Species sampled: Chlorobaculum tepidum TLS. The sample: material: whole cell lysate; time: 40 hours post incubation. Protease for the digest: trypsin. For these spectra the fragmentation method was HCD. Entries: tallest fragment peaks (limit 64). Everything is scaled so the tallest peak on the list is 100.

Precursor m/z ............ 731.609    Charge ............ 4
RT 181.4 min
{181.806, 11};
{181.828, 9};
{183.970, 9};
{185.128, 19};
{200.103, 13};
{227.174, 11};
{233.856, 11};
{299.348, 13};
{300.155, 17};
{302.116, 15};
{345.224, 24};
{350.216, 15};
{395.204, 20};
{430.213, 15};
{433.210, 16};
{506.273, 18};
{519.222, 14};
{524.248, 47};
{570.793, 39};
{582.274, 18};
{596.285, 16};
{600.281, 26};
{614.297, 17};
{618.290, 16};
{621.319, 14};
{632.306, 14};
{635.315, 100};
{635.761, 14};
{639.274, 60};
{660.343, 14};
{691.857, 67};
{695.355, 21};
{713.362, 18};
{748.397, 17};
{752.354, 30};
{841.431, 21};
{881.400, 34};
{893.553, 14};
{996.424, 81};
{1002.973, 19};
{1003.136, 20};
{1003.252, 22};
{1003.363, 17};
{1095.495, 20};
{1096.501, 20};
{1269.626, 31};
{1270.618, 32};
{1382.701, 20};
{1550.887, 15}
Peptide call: VIHPHQIADEEIIADFVDEIDEGYR (99%)
PTMs: none; Molecular formula: C130H195N33O44; Calculated monoisotopic mass: 2922.4036 Da; Protein match: Protochlorophyllide oxidoreductase (CT1483, Q8KCD9); Protein positions: 130-154; Protein's organism: Chlorobaculum tepidum; Neutral mass: 2922.407 Da; Order not fixed by the main ion series: V1-H3, P4-D9, A14-D15, G23-R25
Ion assignments:
mz,ion
185.128,IA internal
227.174,II internal
300.155,IAD internal
350.216,b3
395.204,y3
433.210,ADFV internal
506.273,b9++
524.248,y4
570.793,b10++
635.315,b11++
639.274,y5
691.857,b12++
695.355,b6-NH3
748.397,b13++
752.354,y6
841.431,b15++
881.400,y7
996.424,y8
1095.495,y9
1096.501,y9 13C
1269.626,b11
1270.618,b11 13C
1382.701,b12